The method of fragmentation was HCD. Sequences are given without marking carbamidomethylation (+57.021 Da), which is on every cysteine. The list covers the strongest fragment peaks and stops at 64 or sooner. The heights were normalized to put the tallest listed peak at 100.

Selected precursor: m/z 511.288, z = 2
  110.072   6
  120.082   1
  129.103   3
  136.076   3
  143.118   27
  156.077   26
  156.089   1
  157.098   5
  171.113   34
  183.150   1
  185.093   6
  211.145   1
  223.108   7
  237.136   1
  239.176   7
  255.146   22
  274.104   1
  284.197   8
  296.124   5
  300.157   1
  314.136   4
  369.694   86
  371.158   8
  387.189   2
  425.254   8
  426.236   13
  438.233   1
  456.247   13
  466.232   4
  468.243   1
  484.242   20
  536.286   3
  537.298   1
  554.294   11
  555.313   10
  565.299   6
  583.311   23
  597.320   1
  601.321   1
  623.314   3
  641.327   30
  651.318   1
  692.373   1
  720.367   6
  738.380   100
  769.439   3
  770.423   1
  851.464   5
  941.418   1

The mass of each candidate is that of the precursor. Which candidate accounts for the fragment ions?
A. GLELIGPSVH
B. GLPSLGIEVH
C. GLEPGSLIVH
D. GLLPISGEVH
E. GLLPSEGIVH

GLLPSEGIVH, listed as E.

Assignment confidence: secure
Peak annotations:
738.38 y7
369.69 y7++
171.11 b2
641.33 y6
143.12 a2
156.08 y1
583.31 internal PSEGIV
255.15 y2
484.24 internal PSEGI
426.24 y8++
554.29 y5
371.16 internal PSEG
425.25 y4
284.20 b3
185.09 internal PS
110.07 imm(H)
720.37 y7-H2O
851.46 y8
296.12 internal PSE-H2O
157.10 internal PS-CO
314.14 internal PSE
536.29 y5-H2O
623.31 y6-H2O
387.19 internal SEGI
300.16 internal EGI
211.15 internal LP
183.15 internal LP-CO
597.32 b6
237.14 y2-H2O
274.10 internal SEG